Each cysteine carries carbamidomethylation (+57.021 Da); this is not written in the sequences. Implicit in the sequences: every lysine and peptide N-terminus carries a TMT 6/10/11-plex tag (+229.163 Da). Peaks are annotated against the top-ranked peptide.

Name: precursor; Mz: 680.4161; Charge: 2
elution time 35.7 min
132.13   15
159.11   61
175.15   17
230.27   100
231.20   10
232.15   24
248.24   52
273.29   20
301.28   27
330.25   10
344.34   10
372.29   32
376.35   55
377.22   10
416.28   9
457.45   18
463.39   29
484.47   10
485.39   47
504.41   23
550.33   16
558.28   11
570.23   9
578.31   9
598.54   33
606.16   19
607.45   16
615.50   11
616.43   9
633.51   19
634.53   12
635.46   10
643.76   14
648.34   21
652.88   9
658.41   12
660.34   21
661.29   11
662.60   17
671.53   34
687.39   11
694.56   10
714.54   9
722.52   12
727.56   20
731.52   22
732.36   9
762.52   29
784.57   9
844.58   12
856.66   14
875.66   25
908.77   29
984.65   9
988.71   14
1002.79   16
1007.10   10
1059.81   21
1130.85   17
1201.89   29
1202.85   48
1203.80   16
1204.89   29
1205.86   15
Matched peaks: 376.35 -> y1 +K, 504.41 -> y2 +Q, 633.51 -> y3 +E, 762.52 -> y4 +E, 875.66 -> y5 +I, 988.71 -> y6 +I, 1059.81 -> y7 +A, 301.28 -> b1 +A, 372.29 -> b2 +A, 485.39 -> b3 +I, 598.54 -> b4 +I, 727.56 -> b5 +E, 856.66 -> b6 +E, 984.65 -> b7 +Q, 273.29 -> a1, 344.34 -> a2, 457.45 -> a3, 671.53 -> parent-H2O²⁺, 377.22 -> y1 13C
Proposed peptides:
- AAIIEEQK (secure, 99%)
Mods: only the fixed ones; Calculated monoisotopic mass: 1358.8175 Da; Explained intensity: 35%; Bonds covered: 7 of 7; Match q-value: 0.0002; From protein: Coiled-coil domain-containing protein 91 (CCDC91, Q7Z6B0); Taxon: Homo sapiens

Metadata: Sampled organism(s): Homo sapiens. Digest: trypsin. The instrument was Orbitrap Fusion, and the fragmentation method was HCD. The fragment scans are low resolution (about ±0.5 m/z).